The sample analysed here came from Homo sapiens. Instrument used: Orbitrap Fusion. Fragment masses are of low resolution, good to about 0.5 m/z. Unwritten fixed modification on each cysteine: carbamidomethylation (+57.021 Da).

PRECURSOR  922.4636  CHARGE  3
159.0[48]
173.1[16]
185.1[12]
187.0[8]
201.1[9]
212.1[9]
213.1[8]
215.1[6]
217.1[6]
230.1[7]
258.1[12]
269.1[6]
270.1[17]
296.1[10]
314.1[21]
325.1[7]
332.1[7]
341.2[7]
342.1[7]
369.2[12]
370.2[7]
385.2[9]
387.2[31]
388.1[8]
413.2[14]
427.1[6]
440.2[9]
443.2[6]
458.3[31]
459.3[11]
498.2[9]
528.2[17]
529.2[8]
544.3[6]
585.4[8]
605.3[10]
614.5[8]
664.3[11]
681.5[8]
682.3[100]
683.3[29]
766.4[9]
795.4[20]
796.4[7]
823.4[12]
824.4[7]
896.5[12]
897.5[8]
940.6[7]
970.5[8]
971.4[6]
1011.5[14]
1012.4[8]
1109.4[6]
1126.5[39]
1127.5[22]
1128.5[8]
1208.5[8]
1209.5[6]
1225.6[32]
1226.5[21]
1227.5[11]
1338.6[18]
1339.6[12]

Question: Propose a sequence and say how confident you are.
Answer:
- SIWAFGPDATGPNILVDDTLPSEVDK(+8) (very high)

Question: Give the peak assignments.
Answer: 159.0 [immonium W], 173.1 [a_2+], 185.1 [y_3++], 201.1 [b_2+], 270.1 [y_2+], 369.2 [y_3+], 387.2 [b_3+], 388.1 [b_3+ M+1], 440.2 [b_4-H2O+], 458.3 [b_4+], 459.3 [b_4+ M+1], 498.2 [y_4+], 585.4 [y_5+], 605.3 [b_5+], 664.3 [y_6-H2O+], 682.3 [y_6+], 683.3 [y_6+ M+1], 795.4 [y_7+], 796.4 [y_7+ M+1], 823.4 [y_15-NH3++ or y_15-H2O++], 896.5 [y_8+], 897.5 [y_8+ M+1], 1011.5 [y_9+], 1012.4 [y_9+ M+1], 1109.4 [y_10-NH3+], 1126.5 [y_10+], 1127.5 [y_10+ M+1], 1208.5 [y_11-NH3+], 1209.5 [y_11-NH3+ M+1], 1225.6 [y_11+], 1226.5 [y_11+ M+1], 1338.6 [y_12+]

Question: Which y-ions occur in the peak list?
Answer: y2, y3, y4, y5, y6, y7, y8, y9, y10, y11 and y12.

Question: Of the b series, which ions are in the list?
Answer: b2, b3, b4 and b5.

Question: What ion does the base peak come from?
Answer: Peak m/z 682.3 -> y_6+: the last 6 residues (PSEVDK), charge 1+.